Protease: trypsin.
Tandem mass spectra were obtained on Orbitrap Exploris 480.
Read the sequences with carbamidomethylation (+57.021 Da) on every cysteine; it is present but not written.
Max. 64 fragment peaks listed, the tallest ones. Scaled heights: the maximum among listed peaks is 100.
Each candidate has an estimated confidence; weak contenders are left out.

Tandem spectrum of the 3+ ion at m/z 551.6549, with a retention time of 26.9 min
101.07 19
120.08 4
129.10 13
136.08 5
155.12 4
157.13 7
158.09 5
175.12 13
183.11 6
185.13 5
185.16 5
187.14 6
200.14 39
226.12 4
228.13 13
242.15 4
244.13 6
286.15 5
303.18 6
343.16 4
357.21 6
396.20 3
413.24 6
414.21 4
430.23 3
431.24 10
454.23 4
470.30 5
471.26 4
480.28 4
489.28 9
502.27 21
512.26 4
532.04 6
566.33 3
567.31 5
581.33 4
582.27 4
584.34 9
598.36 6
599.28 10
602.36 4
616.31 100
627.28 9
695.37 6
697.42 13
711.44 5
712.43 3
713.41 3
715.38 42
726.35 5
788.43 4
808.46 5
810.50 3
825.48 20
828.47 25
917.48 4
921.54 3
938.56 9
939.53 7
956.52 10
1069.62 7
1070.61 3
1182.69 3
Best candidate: NLDKLIQLVNAQQR (0.99)
Modified residues: none | Formula: C71H125N23O22 | Calculated mass: 1651.9370 Da | Precursor error: +3.6 ppm | Bond coverage: 12 of 13 | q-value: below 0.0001
Identified fragments: 616.31 y5+; 715.38 y6+; 200.14 a2+; 828.47 y7+; 502.27 y4+; 825.48 b7+; 101.07 imm(Q); 228.13 b2+; 697.42 b6+; 175.12 y1+; 956.52 y8+; 431.24 y3+; 938.56 b8+; 584.34 b5+; 413.24 b7++; 303.18 y2+; 244.13 int DK; 357.21 int LDK; 286.15 y2-NH3+; 567.31 b5-NH3+; 808.46 b7-NH3+; 470.30 int LDKL; 158.09 y1-NH3+; 454.23 b4-NH3+; 242.15 int IQ; 414.21 y3-NH3+; 471.26 b4+; 343.16 b3+; 566.33 b5-H2O+; 1182.69 y10+; 713.41 y12++; 921.54 b8-NH3+